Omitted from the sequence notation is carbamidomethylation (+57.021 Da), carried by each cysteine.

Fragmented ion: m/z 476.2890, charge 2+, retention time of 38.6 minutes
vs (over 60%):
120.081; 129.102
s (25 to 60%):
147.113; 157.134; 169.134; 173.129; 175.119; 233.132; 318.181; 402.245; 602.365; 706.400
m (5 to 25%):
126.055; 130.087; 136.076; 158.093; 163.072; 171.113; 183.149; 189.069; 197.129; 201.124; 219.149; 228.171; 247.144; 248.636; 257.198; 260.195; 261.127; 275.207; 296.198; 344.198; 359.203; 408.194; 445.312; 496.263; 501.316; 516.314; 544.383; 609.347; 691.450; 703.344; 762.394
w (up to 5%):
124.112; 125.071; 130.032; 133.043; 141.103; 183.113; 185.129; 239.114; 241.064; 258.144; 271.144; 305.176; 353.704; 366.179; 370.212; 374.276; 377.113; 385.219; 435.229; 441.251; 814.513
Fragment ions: 147.11 = y1 +K | 275.21 = y2 +K | 374.28 = y3 +V | 445.31 = y4 +A | 544.38 = y5 +V | 691.45 = y6 +F | 261.13 = b2 +M[Oxidation]L | 408.19 = b3 +F | 129.10 = y1-18 | 130.09 = y1-17 | 257.20 = y2-18 | 197.13 = b2-64 | 344.20 = b3-64 | 233.13 = a2 | 318.18 = internal-FVA | 120.08 = immonium F
Likeliest peptide: M[Oxidation]LFVAVKK (near certain)
PTMs: oxidation on M1
Molecular formula: C45H78N10O10S
Mass error: +1.2 ppm
Cleavages seen: 6 of 7
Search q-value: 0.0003
From protein: peptidylprolyl isomerase (TDE_1658, Q73M52)
Position in protein: 192-199
Measured neutral mass: 950.563 Da

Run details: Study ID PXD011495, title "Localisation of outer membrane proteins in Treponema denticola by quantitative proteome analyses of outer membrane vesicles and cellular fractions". Sample: Treponema denticola ATCC 35405. The sample: strain: ATCC 35405. Digestion: trypsin. The fragmentation method was HCD, and the measurements were made on Q Exactive.